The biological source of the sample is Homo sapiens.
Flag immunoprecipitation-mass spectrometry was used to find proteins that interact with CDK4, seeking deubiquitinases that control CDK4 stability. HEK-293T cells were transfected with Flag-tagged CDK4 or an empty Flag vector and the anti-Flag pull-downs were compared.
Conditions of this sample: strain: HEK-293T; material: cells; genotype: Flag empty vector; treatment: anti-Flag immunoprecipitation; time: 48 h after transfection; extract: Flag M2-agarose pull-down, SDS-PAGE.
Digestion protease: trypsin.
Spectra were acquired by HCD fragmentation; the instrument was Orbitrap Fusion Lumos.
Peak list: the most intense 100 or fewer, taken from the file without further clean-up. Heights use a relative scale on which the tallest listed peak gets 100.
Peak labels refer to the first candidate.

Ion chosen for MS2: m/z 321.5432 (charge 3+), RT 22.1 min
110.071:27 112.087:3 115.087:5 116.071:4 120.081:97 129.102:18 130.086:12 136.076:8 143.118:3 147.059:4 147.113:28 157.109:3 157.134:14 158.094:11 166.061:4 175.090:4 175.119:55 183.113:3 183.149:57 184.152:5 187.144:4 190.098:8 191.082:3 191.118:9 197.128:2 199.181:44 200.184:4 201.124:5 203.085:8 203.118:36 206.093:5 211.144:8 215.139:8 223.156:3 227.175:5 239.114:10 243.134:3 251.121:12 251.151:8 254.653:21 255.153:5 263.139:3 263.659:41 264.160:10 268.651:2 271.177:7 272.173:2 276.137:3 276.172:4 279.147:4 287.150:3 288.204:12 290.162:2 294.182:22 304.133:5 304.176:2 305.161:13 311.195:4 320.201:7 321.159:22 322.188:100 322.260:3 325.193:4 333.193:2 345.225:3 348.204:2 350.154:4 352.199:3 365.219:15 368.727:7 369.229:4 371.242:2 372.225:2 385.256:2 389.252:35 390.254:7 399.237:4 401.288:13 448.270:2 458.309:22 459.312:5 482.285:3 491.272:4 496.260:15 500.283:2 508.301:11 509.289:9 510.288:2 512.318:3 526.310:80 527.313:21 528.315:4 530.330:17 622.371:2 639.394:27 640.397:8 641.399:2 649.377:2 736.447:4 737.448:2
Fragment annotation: 175.119 = y1; 288.204 = y2; 389.252 = y3; 526.310 = y4; 263.659 = y4²⁺; 639.394 = y5; 736.447 = y6; 368.727 = y6²⁺; 227.175 = b2; 157.109 = y1-H2O; 158.094 = y1-NH3; 271.177 = y2-NH3; 371.242 = y3-H2O; 372.225 = y3-NH3; 508.301 = y4-H2O; 509.289 = y4-NH3; 254.653 = y4-H2O²⁺; 622.371 = y5-NH3; 311.195 = y5-H2O²⁺; 199.181 = a2; 348.204 = internal PIH; 352.199 = internal IHT; 110.071 = imm. H; 112.087 = imm. R-NH3; 200.184 = a2+i; 255.153 = y4-H2O²⁺+i; 264.160 = y4²⁺+i; 369.229 = y6²⁺+i; 390.254 = y3+i; 510.288 = y4-NH3+i; 527.313 = y4+i; 528.315 = y4+2i; 640.397 = y5+i; 641.399 = y5+2i; 737.448 = y6+i
Sequence: LLPIHTLR
Confidence in the match: 99%
Calculated monoisotopic mass: 961.6073 Da; Share of listed intensity explained: 41%; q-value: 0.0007; Protein's organism: Homo sapiens; Neutral mass: 961.608 Da; Stretches of unproven order: none